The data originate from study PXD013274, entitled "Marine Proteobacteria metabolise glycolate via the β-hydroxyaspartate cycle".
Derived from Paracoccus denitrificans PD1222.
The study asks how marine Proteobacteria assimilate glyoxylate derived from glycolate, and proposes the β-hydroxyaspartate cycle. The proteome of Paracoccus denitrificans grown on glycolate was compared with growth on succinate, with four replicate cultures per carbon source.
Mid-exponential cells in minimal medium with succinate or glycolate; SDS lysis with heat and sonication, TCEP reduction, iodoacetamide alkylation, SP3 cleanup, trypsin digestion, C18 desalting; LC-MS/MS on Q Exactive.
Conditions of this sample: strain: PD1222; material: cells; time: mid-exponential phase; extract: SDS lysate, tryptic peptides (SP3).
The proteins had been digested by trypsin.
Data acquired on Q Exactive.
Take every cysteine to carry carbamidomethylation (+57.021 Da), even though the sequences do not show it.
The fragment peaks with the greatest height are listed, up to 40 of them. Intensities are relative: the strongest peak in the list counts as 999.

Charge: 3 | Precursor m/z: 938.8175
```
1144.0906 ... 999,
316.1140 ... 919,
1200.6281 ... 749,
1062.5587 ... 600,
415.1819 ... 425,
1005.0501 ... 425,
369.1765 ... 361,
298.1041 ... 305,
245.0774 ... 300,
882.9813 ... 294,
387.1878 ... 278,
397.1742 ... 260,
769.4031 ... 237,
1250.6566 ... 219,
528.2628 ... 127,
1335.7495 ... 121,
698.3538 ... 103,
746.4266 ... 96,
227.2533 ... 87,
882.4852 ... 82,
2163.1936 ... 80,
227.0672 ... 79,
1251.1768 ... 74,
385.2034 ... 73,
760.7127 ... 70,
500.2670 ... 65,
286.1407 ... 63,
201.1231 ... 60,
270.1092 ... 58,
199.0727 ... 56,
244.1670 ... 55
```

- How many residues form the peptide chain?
  A total of 25 residues.

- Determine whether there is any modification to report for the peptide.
  No modifications to list.

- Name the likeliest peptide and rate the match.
  EDAVLYDMLSWRPSGVILAGLEHSR [99%]

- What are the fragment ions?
  - y6, 698.35
- y7, 769.40
- y7(2+), 385.20
- y8, 882.49
- y13, 1335.75
- y14(2+), 746.43
- y16(2+), 882.98
- y18(2+), 1005.05
- y19(2+), 1062.56
- y21(2+), 1200.63
- b2, 245.08
- b3, 316.11
- b4, 415.18
- b5, 528.26
- b21(2+), 1144.09
- b2-18, 227.07
- b3-18, 298.10
- b4-18, 397.17
- a4, 387.19
- internal LS, 201.12
- internal DAV, 286.14

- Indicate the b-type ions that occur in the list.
  b2, b3, b4, b5 and b21.

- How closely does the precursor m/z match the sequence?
  Calculated m/z 938.8130 implies an error of +4.8 ppm.